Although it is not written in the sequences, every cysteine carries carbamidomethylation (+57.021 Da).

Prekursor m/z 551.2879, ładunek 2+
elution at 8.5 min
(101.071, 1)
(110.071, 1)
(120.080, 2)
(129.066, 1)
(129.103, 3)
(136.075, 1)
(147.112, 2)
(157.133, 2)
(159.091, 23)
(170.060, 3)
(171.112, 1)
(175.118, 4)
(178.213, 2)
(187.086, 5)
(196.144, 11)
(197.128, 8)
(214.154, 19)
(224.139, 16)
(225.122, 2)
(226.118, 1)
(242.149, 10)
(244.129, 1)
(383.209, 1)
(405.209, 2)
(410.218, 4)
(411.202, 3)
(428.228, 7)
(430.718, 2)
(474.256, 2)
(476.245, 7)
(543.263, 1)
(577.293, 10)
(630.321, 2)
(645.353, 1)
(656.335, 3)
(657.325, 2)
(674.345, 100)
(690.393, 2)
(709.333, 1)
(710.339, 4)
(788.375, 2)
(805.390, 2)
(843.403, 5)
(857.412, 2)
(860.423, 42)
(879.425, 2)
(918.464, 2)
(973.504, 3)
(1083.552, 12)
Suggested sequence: QLWPTATER (prob. 0.99)
Precursor error: -0.2 ppm
Share of listed intensity explained: 76%
Bond coverage: 7 of 8
Precursor neutral mass: 1100.561 Da
Order taken from the database: T7-E8
Fragment annotation: 175.118 is y1, 405.209 is y3, 476.245 is y4, 577.293 is y5, 674.345 is y6, 860.423 is y7, 430.718 is y7(2+), 973.504 is y8, 242.149 is b2, 428.228 is b3, 656.335 is y6-H2O, 843.403 is y7-NH3, 224.139 is b2-H2O, 225.122 is b2-NH3, 410.218 is b3-H2O, 411.202 is b3-NH3, 101.071 is a1, 214.154 is a2, 159.091 is imm. W

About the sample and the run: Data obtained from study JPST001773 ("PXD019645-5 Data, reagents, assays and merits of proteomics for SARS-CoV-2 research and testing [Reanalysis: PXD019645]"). Enzyme: trypsin. Measured on Orbitrap Fusion Lumos.